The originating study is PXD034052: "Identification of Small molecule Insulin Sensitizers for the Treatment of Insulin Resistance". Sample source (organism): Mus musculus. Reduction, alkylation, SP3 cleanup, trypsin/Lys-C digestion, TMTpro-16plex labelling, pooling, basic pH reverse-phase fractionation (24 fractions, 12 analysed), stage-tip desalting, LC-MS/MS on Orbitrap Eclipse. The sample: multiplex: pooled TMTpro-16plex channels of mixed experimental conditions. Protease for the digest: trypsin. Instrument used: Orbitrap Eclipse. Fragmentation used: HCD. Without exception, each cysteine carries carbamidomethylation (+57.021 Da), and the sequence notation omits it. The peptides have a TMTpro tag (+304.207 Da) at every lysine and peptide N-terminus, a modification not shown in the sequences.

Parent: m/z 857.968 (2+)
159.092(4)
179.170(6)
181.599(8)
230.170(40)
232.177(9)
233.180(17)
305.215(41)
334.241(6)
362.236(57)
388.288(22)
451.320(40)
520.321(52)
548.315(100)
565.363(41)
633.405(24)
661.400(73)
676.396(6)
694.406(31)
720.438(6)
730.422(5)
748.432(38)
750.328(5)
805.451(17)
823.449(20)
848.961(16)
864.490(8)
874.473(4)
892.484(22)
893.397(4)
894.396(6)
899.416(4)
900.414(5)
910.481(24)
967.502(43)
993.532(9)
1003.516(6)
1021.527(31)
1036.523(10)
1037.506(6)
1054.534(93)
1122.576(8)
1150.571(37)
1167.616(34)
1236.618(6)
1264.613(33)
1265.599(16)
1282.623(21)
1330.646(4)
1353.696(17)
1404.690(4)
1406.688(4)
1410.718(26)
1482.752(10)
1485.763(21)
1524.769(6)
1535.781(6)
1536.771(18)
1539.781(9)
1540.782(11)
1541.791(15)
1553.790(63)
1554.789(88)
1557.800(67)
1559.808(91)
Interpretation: GWISGSEENK [99%]
Molecular formula: C63[13C]14H121N15[15N]4O24
Monoisotopic mass: 1713.9183 Da
Share of listed intensity explained: 61%
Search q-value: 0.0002
Source protein: Myoferlin (Myof, Q69ZN7)
Precursor neutral mass: 1713.921 Da
Order not shown by the fragments: none
Fragment ions:
159.092(4) imm W
179.170(6) ?
181.599(8) ?
230.170(40) ?
232.177(9) ?
233.180(17) ?
305.215(41) cleaved tag
334.241(6) a1
362.236(57) b1
388.288(22) ?
451.320(40) y1
520.321(52) a2
548.315(100) b2
565.363(41) y2
633.405(24) a3
661.400(73) b3
676.396(6) y3-H2O
694.406(31) y3
720.438(6) a4
730.422(5) b4-H2O
748.432(38) b4
750.328(5) ?
805.451(17) b5
823.449(20) y4
848.961(16) precursor-H2O²⁺
864.490(8) a6
874.473(4) b6-H2O
892.484(22) b6
893.397(4) ?
894.396(6) ?
899.416(4) ?
900.414(5) ?
910.481(24) y5
967.502(43) y6
993.532(9) a7
1003.516(6) b7-H2O
1021.527(31) b7
1036.523(10) y7-H2O
1037.506(6) y7-NH3
1054.534(93) y7
1122.576(8) a8
1150.571(37) b8
1167.616(34) y8
1236.618(6) a9
1264.613(33) b9
1265.599(16) ?
1282.623(21) ?
1330.646(4) ?
1353.696(17) y9
1404.690(4) ?
1406.688(4) ?
1410.718(26) ?
1482.752(10) ?
1485.763(21) ?
1524.769(6) ?
1535.781(6) ?
1536.771(18) ?
1539.781(9) ?
1540.782(11) ?
1541.791(15) ?
1553.790(63) ?
1554.789(88) ?
1557.800(67) ?
1559.808(91) ?